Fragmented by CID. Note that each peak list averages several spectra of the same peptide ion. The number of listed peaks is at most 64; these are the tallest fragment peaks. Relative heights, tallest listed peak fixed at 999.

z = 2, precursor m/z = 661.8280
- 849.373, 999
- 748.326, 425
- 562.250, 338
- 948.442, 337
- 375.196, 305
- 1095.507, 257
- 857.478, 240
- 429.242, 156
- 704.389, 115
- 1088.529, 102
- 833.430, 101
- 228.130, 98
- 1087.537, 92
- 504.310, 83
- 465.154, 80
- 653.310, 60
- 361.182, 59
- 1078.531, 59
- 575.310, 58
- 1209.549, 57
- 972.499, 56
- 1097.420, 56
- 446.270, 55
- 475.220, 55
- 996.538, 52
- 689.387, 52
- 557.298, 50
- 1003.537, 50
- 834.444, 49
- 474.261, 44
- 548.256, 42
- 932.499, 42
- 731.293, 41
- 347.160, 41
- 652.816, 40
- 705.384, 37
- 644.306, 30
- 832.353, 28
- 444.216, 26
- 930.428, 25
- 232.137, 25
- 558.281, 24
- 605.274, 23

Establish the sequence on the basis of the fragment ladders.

The precursor appears at m/z 661.8280 with charge 2+; its neutral mass is 1321.641 Da.

Here is the y series, read from the C-terminus and starting from water plus a proton (19.018):
y2 232.137: +213.119 = maybe G + R, or N + V; order not shown
y3 347.160: +115.023 = D
y4 475.220: +128.060 = Q
y5 562.250: +87.030 = S
y6 748.326: +186.076 = W
y7 849.373: +101.047 = T
y8 948.442: +99.069 = V
y9 1095.507: +147.065 = F
y10 1209.549: +114.042 = N
From the end of the y ladder to the whole peptide (MH+): 113.10 = L/I

For the b series, read from the N-terminus and start from a proton (1.007):
b2 228.130: +227.123 = maybe A + R, or L/I + N, or Q + V; order not shown
b3 375.196: +147.066 = F
b4 474.261: +99.065 = V
b5 575.310: +101.049 = T

So far the sequence reads LNFVTWSQD[213.119], with masses in place of the unread parts. Each L may be isoleucine.

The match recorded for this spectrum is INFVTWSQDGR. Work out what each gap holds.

The gap of 213.119 is GR, calculated 213.123.
Its calculated mass is 1321.641 Da, and the precursor gives 1321.641.

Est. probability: 99%
Peak identities: 228.13: b2+, 232.14: y2+, 347.16: y3+, 361.18: int(NFV), 375.20: b3+, 446.27: a4+, 474.26: b4+, 475.22: y4+, 548.26: y9++, 557.30: b5-H2O+, 558.28: b5-NH3+, 562.25: y5+, 575.31: b5+, 605.27: y10++, 652.82: precursor-H2O++, 653.31: precursor-NH3++, 731.29: y6-NH3+, 748.33: y6+, 832.35: y7-NH3+, 849.37: y7+, 930.43: y8-H2O+, 948.44: y8+, 1095.51: y9+, 1209.55: y10+